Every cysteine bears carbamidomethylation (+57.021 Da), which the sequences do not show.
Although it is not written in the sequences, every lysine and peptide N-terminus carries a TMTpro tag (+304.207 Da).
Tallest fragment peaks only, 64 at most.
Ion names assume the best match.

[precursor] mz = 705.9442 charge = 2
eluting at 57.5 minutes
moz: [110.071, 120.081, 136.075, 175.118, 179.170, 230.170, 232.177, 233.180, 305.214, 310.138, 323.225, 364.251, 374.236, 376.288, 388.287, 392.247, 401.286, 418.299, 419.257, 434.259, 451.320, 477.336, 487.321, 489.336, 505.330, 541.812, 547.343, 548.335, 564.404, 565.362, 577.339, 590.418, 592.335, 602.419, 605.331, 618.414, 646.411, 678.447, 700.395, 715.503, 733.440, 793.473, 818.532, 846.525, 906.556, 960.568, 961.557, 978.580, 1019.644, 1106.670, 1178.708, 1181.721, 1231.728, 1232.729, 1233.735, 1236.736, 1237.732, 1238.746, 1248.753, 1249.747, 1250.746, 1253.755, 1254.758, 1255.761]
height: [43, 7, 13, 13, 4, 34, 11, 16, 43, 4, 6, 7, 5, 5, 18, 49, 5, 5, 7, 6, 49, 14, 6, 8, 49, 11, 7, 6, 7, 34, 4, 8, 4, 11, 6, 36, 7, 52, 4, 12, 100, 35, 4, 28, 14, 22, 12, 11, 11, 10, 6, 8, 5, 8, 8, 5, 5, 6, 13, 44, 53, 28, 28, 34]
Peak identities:
305.214 → whole tag
364.251 → a(1)
392.247 → b(1)
451.320 → y(1)
477.336 → a(2)
487.321 → b(2)-H2O
505.330 → b(2)
548.335 → y(2)-NH3
565.362 → y(2)
590.418 → a(3)
618.414 → b(3)
678.447 → y(3)
733.440 → b(4)
793.473 → y(4)
818.532 → a(5)
846.525 → b(5)
906.556 → y(5)
960.568 → b(6)
1019.644 → y(6)
Proposed peptides:
1) SLIDLNK: 0.90
2) SLLDLNK: 0.05
I/L variants: identical fragment masses.
Theoretical neutral mass: 1409.8739 Da
Intensity explained: 50%
Cleavages seen: 6 of 6
Observed mass: 1409.874 Da

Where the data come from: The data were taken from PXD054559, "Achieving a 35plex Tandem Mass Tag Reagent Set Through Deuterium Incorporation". Material from Homo sapiens was analysed. Digestion was done with trypsin. The data were collected using HCD fragmentation.